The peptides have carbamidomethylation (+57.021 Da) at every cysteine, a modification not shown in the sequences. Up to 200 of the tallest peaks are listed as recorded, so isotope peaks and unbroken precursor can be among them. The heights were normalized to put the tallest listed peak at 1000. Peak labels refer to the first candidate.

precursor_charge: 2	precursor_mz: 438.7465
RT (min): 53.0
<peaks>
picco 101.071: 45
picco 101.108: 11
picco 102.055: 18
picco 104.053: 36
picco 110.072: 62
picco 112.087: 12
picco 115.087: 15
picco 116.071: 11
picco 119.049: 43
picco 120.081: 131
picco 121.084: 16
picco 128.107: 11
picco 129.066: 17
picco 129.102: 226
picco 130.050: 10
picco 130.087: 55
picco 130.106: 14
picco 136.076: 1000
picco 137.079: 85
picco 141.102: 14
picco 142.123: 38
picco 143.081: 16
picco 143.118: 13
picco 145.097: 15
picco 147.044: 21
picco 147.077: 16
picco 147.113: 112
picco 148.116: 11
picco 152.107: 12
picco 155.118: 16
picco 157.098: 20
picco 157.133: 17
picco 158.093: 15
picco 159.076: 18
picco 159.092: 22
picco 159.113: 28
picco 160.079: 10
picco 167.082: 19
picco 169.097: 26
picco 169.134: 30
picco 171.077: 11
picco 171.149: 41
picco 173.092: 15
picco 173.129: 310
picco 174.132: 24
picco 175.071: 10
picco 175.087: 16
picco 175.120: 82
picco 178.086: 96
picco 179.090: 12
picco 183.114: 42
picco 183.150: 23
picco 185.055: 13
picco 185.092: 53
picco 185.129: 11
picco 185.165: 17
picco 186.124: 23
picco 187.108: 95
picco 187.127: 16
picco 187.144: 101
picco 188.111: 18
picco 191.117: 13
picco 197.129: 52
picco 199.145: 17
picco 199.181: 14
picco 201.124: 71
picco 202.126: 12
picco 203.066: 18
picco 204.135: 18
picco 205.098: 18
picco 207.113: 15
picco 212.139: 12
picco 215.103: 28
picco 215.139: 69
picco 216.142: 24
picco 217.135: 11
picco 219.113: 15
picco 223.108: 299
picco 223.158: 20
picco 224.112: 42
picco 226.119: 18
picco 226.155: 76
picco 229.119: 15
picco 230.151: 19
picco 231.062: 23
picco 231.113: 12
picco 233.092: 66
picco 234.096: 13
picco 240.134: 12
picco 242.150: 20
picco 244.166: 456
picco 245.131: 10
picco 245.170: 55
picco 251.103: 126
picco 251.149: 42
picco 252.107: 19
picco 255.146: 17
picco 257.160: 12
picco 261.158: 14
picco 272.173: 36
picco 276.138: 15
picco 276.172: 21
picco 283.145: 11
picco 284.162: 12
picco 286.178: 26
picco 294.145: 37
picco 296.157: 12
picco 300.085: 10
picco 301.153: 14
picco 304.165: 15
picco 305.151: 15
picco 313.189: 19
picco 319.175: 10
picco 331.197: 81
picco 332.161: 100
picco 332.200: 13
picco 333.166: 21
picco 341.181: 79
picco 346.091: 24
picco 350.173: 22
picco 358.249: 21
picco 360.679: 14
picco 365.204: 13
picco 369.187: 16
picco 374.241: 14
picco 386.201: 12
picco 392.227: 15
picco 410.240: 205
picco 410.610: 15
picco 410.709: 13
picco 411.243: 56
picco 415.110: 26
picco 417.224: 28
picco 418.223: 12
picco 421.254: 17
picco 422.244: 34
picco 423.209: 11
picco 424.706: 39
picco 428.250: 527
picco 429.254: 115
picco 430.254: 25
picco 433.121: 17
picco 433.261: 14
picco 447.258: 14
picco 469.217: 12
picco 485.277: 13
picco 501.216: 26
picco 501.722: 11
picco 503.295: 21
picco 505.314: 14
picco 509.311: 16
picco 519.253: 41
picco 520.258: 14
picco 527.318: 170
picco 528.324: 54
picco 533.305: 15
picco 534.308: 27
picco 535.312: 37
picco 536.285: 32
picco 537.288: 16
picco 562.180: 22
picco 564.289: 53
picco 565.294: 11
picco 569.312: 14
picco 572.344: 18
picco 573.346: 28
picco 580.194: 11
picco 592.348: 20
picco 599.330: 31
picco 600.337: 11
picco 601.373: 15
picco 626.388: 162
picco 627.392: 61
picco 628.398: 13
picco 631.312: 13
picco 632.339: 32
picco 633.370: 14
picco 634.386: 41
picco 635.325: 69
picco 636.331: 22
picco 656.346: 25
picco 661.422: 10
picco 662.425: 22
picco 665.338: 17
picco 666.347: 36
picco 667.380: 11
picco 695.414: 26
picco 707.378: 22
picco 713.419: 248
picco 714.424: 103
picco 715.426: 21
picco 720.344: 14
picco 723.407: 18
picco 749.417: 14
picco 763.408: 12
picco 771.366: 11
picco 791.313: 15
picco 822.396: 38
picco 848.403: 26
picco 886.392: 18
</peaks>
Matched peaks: 101.108 = immonium K; 129.102 = y1-18; 130.087 = y1-17; 130.106 = y1-18 iso1; 136.076 = immonium Y; 137.079 = immonium Y iso1; 147.113 = y1; 148.116 = y1 iso1; 157.098 = internal PS-28; 159.113 = internal SV-28; 167.082 = internal PS-18; 169.097 = internal SV-18; 169.134 = internal VP-28; 171.149 = internal VV-28; 185.092 = internal PS; 187.108 = internal SV; 188.111 = internal SV iso1; 197.129 = internal VP; 199.145 = internal VV; 223.108 = a2; 224.112 = a2 iso1; 226.155 = y2-18; 233.092 = b2-18; 234.096 = b2-18 iso1; 244.166 = y2; 245.170 = y2 iso1; 251.103 = b2; 252.107 = b2 iso1; 284.162 = internal VPS; 286.178 = internal SVV; 313.189 = y3-18; 331.197 = y3; 332.161 = b3-18; 332.200 = y3 iso1; 333.166 = b3-18 iso1; 350.173 = b3; 410.240 = y4-18; 411.243 = y4-18 iso1; 428.250 = y4; 429.254 = y4 iso1; 430.254 = y4 iso2; 509.311 = y5-18; 527.318 = y5; 528.324 = y5 iso1; 626.388 = y6; 627.392 = y6 iso1; 628.398 = y6 iso2; 695.414 = y7-18; 713.419 = y7; 714.424 = y7 iso1; 715.426 = y7 iso2
Interpretation: YSVVPSPK
Probability: 99%
Calculated mass: 875.4753 Da
Precursor mass error: +3.6 ppm
Intensity explained: 58%
Backbone bonds with an ion: 7 of 7
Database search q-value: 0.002
Neutral mass: 875.478 Da
Termini: one end was not made by the enzyme
Order taken from the database: none

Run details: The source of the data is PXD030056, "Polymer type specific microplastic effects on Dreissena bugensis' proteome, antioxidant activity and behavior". The sample comes from Dreissena rostriformis bugensis. Sample conditions: material: digestive gland. Digestion of the proteins employed trypsin. The measurements were made on Q Exactive HF-X.